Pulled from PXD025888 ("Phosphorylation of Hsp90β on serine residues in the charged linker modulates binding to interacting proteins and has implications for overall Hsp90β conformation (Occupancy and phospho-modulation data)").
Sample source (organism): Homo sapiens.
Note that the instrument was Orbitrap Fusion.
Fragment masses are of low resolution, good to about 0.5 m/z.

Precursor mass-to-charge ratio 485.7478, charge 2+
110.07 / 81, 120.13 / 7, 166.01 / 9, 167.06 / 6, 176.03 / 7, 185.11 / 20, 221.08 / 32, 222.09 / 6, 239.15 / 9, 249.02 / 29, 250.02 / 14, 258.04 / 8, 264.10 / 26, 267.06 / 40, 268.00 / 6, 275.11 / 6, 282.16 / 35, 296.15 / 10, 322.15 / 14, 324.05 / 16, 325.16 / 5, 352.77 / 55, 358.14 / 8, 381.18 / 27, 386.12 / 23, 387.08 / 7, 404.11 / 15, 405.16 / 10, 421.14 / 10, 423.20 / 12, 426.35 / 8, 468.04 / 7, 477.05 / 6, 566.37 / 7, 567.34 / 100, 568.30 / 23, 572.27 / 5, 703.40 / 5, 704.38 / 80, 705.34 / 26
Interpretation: EHHWVPR[Label:13C(6)15N(4)] (confidence 0.99)
Chemical formula: C38[13C]6H61N11[15N]4O10 | Calculated mass: 969.4809 Da | From protein: Eukaryotic translation initiation factor 4 gamma 2 (EIF4G2, P78344) | Location: 306-312 | Organism: Homo sapiens | Residues whose order the peaks leave open: none
Peak identities: 110.07 -> Imm-H; 185.11 -> y(1); 239.15 -> a(2); 249.02 -> b(2)-H2O; 264.10 -> y(2)-H2O; 267.06 -> b(2); 282.16 -> y(2); 352.77 -> y(5)²⁺; 381.18 -> y(3); 386.12 -> b(3)-H2O; 404.11 -> b(3); 421.14 -> y(6)²⁺; 567.34 -> y(4); 568.30 -> y(4) M+1; 572.27 -> b(4)-H2O; 704.38 -> y(5); 705.34 -> y(5) M+1